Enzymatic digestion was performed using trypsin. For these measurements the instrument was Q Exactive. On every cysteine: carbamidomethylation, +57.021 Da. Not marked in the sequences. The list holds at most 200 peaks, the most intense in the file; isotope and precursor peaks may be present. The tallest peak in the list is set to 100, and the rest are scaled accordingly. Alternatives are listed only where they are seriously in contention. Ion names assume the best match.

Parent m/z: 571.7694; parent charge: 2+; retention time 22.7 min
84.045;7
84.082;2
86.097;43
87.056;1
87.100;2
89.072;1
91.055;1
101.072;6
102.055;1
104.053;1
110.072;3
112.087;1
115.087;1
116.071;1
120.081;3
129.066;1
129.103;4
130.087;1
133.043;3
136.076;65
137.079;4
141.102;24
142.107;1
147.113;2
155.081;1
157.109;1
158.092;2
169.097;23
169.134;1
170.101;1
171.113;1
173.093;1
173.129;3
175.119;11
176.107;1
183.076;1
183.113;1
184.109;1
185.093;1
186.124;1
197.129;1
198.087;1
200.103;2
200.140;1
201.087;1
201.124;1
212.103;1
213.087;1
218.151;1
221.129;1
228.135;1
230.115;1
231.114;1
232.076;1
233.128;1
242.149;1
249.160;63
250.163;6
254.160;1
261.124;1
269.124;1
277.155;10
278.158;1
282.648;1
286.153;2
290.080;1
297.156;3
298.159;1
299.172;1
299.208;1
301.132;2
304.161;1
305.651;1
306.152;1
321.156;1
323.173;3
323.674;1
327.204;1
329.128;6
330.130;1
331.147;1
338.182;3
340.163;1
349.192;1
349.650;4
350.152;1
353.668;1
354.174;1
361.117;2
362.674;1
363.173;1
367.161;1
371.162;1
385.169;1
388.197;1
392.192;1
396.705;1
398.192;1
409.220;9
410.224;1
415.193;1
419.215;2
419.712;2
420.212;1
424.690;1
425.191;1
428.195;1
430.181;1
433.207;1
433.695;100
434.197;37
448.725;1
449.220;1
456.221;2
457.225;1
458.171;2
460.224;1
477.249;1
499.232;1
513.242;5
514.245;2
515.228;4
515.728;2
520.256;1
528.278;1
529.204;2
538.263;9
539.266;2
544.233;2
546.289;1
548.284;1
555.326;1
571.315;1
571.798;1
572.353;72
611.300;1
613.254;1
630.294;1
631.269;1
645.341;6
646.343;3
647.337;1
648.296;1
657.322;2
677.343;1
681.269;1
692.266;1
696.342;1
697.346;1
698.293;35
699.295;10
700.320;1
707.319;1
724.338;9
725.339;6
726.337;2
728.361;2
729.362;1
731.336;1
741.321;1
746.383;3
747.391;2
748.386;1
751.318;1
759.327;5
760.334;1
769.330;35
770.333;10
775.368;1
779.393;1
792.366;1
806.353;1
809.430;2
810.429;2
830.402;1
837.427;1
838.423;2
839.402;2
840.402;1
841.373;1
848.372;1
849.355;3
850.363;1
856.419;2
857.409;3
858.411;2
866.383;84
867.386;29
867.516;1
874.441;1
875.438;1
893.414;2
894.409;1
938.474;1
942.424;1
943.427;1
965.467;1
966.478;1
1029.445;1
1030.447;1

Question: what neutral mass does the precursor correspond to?
1141.524 Da, found by subtracting 1.00728 from the m/z and multiplying the difference by 2.

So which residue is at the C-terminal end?
That is arginine (R).

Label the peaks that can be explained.
175.119 y1+ +R, 338.182 y2+ +Y, 409.220 y3+ +A, 538.263 y4+ +E, 698.293 y5+ +C, 349.650 y5++, 769.330 y6+ +A, 385.169 y6++, 866.383 y7+ +P, 433.695 y7++, 1029.445 y8+ +Y, 515.228 y8++, 277.155 b2+ +LY, 157.109 y1-H2O+, 158.092 y1-NH3+, 321.156 y2-NH3+, 392.192 y3-NH3+, 520.256 y4-H2O+, 261.124 y4-NH3++, 681.269 y5-NH3+, 751.318 y6-H2O+, 848.372 y7-H2O+, 849.355 y7-NH3+, 424.690 y7-H2O++, 249.160 a2+, 141.102 internal PA-CO, 169.097 internal PA, 173.093 internal EA-CO, 183.076 internal EA-H2O, 201.087 internal EA, 232.076 internal AC, 290.080 internal CE, 329.128 internal PAC, 361.117 internal ACE, 458.171 internal PACE, 529.204 internal PACEA, 692.266 internal PACEAY, 84.045 imm. E-H2O, 86.097 imm. L/I, 102.055 imm. E, 112.087 imm. R-NH3, 133.043 imm. C(cam), 136.076 imm. Y, 87.100 imm. L/I iso1, 137.079 imm. Y iso1, 142.107 internal PA-CO iso1, 170.101 internal PA iso1, 250.163 a2+ iso1, 278.158 b2+ iso1, 330.130 internal PAC iso1, 350.152 y5++ iso1, 410.224 y3+ iso1, 425.191 y7-H2O++ iso1, 434.197 y7++ iso1, 515.728 y8++ iso1, 539.266 y4+ iso1, 699.295 y5+ iso1, 770.333 y6+ iso1, 850.363 y7-NH3+ iso1, 867.386 y7+ iso1, 1030.447 y8+ iso1

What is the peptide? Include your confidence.
LYPACEAYR
Match probability: 0.99
Alternative assignments: n/a
Further peaks fit a co-eluting peptide: RPSDGPNIQTPAQMAK [z=3] - 147.113 y1+, 218.151 y2+, 254.160 b2+, 349.192 y3+, 456.221 b4+, 477.249 y4+, 513.242 b5+, 548.284 y5+, 645.341 y6+, 724.338 b7+, 746.383 y7+, 837.427 b8+, 874.441 y8+, 965.467 b9+